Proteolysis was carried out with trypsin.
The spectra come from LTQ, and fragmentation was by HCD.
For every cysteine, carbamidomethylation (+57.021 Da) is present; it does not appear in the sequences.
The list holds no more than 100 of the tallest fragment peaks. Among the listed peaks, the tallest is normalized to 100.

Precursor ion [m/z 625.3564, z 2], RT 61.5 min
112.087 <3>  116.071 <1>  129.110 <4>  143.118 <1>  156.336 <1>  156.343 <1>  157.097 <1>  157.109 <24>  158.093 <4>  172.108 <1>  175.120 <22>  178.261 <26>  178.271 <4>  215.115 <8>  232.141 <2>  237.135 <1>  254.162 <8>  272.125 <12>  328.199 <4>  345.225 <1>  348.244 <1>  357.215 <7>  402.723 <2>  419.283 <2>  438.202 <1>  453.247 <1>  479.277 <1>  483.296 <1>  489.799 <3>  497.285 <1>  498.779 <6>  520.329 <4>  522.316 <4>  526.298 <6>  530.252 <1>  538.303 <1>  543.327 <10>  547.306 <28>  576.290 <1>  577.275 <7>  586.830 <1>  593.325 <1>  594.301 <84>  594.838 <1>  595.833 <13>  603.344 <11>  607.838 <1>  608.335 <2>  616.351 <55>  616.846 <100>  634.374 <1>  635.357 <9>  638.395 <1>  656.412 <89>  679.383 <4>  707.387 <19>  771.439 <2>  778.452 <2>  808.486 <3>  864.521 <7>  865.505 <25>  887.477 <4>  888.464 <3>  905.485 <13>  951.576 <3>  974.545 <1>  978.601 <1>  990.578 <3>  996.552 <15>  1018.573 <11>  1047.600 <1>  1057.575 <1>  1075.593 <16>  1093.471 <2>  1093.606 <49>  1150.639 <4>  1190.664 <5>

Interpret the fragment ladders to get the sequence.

The precursor at m/z 625.3564 with charge 2+ has a neutral mass of 1248.698 Da.

y ladder as read from the C-terminus, with water plus a proton (19.018) as the base:
y1 175.120: +156.102 = R
y2 232.141: +57.021 = G
y3 345.225: +113.084 = L/I
y5 543.327: +198.102 = a gap (could be P + T, in either order)
y6 656.412: +113.085 = L/I
y7 771.439: +115.027 = D
y9 996.552: +225.113 = a gap (could be P + Q, in either order)
y10 1093.606: +97.054 = P
Whole peptide (MH+) minus the last y ion: 156.10 = R

From a start of one proton (1.007), the b ions read from the N-terminal end:
b2 254.162: +253.155 = a gap (could be P + R, in either order)
b4 479.277: +225.115 = a gap (could be P + Q, in either order)
b5 594.301: +115.024 = D
b6 707.387: +113.086 = L/I
b8 905.485: +198.098 = a gap (could be P + T, in either order)
b9 1018.573: +113.088 = L/I
b10 1075.593: +57.020 = G
From the last b ion up to MH+ less water: 156.10 = R

These singly charged ions give only part of the sequence: RP<225.115>DL<198.098>LGR. Leu and Ile weigh the same, so both are written L.

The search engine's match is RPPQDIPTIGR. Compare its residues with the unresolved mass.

225.115 = PQ (calculated 225.111)
198.098 = PT (calculated 198.100)
Total: 1248.694 Da calculated, 1248.698 Da from the precursor.

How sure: 0.99
Peak assignments: 175.120 = y1 +R, 232.141 = y2 +G, 345.225 = y3 +I, 543.327 = y5 +PT, 656.412 = y6 +I, 771.439 = y7 +D, 996.552 = y9 +PQ, 498.779 = y9++, 1093.606 = y10 +P, 547.306 = y10++, 254.162 = b2 +RP, 479.277 = b4 +PQ, 594.301 = b5 +D, 707.387 = b6 +I, 402.723 = b7++ +P, 905.485 = b8 +T, 453.247 = b8++, 1018.573 = b9 +I, 1075.593 = b10 +G, 538.303 = b10++, 157.109 = y1-H2O, 158.093 = y1-NH3, 215.115 = y2-NH3, 328.199 = y3-NH3, 526.298 = y5-NH3, 638.395 = y6-H2O, 237.135 = b2-NH3, 576.290 = b5-H2O, 577.275 = b5-NH3, 887.477 = b8-H2O, 888.464 = b8-NH3, 1057.575 = b10-H2O, 990.578 = a9, 1047.600 = a10, 616.351 = precursor-H2O++, 616.846 = precursor-NH3++, 438.202 = internal PPQD, 112.087 = imm(R-NH3)